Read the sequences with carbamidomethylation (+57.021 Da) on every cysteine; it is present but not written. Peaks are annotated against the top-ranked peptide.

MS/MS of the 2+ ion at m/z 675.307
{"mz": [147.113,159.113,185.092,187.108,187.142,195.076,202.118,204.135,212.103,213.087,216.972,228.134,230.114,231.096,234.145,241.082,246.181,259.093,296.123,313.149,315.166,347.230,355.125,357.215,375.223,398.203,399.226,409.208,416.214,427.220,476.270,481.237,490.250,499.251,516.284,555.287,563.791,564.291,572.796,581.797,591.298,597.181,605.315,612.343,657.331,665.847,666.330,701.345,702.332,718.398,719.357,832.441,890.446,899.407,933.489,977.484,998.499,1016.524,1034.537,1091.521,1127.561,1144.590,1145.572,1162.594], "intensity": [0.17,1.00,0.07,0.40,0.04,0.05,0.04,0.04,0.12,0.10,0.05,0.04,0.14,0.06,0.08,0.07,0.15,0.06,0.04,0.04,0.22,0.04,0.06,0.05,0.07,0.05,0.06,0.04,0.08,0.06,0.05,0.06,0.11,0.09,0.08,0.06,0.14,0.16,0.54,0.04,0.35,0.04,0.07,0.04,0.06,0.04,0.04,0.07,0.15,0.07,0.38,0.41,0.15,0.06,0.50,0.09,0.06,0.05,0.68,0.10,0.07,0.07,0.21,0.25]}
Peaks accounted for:
y1	147.113
y2	234.145
y3	347.230
y4	476.270
y5	605.315
y6	718.398
y8	890.446
y9	977.484
y10	1091.521
b2	259.093
b2-H2O	241.082
b3-H2O	355.125
a2	231.096
Match: EENSGDLEELSK
How sure: strong
Mods: none | Calculated monoisotopic mass: 1348.5994 Da | Backbone bonds with an ion: 9 of 11 | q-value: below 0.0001 | Protein: Biorientation of chromosomes in cell division 1 like 1 (BOD1L1, A0AAA9T5M5) | Protein positions: 2744-2755 | Measured neutral mass: 1348.599 Da | Order not fixed by the main ion series: G5-D6
Apparently also in the isolation window: SVQTTLQTDEVK/2 at m/z 674.85, with b2 187.108, y2 246.181, b3 315.166, y3 375.223, b4 416.214, y4 490.250, y5 591.298, y6 719.357, y7 832.441, y8 933.489, y9 1034.537, y10 1162.594

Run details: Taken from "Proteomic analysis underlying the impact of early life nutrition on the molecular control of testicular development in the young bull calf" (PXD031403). Material from Bos taurus was analysed. Sample details: material: testes parenchyma. Digestion enzyme: trypsin. The mass spectrometer used was Q Exactive, with HCD as the fragmentation method.